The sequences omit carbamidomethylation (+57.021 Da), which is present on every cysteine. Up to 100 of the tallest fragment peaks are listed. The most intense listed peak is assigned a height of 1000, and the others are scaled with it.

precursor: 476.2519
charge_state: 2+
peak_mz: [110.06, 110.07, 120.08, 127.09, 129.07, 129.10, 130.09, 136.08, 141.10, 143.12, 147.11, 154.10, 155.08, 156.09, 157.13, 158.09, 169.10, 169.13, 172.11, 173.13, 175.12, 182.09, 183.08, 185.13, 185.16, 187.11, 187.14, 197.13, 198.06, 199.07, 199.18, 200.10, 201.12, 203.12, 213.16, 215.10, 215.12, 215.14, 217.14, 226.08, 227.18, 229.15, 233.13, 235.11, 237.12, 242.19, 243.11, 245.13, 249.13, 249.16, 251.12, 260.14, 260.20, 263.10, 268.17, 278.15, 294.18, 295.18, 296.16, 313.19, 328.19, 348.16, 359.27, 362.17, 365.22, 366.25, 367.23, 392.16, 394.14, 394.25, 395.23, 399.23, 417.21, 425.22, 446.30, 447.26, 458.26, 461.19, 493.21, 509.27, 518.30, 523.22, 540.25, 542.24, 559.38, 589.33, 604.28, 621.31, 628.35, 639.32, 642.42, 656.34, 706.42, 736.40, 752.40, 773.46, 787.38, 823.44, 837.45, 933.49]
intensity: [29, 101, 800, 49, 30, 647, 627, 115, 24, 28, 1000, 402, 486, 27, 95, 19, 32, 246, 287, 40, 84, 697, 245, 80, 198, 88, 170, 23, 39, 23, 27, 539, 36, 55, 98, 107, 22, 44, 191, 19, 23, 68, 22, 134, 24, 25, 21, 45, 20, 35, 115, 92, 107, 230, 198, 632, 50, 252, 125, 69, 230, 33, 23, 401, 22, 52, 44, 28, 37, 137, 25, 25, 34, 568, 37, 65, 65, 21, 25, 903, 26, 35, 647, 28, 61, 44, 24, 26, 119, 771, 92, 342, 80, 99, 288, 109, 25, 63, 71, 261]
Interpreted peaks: 147.11 is y1 +K, 278.15 is y2 +M, 425.22 is y3 +F, 540.25 is y4 +D, 639.32 is y5 +V, 752.40 is y6 +I, 823.44 is y7 +A, 200.10 is b2 +QA, 313.19 is b3 +I, 129.10 is y1-H2O, 130.09 is y1-NH3, 260.14 is y2-H2O, 523.22 is y4-NH3, 621.31 is y5-H2O, 182.09 is b2-H2O, 183.08 is b2-NH3, 295.18 is b3-H2O, 296.16 is b3-NH3, 394.25 is b4-H2O, 395.23 is b4-NH3, 509.27 is b5-H2O, 656.34 is b6-H2O, 787.38 is b7-H2O, 172.11 is a2, 157.13 is internal AI-CO, 185.13 is internal AI, 185.16 is internal IV-CO, 187.11 is internal VD-CO, 213.16 is internal IV, 215.10 is internal VD, 235.11 is internal DF-CO, 263.10 is internal DF, 328.19 is internal IVD, 362.17 is internal VDF, 394.14 is internal DFM, 493.21 is internal VDFM, 120.08 is F immonium
Putative peptide: QAIVDFMK (firm)
Formula: C43H70N10O12S; Precursor error: -0.3 ppm; Share of listed intensity explained: 72%; Bond coverage: 7 of 7; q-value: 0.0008; Neutral mass: 950.489 Da; Stretches of unproven order: none

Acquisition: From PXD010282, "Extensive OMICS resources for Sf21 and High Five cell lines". Organisms in this study: Spodoptera frugiperda and Trichoplusia ni. Experimental condition: strain: Sf21; material: cells; extract: tryptic peptides, high pH reversed-phase prefractionated; method: MaxQuant Andromeda peak list, HCD FTMS. The digesting enzyme was trypsin. The software merged each recognised isotope cluster into one peak at charge 1.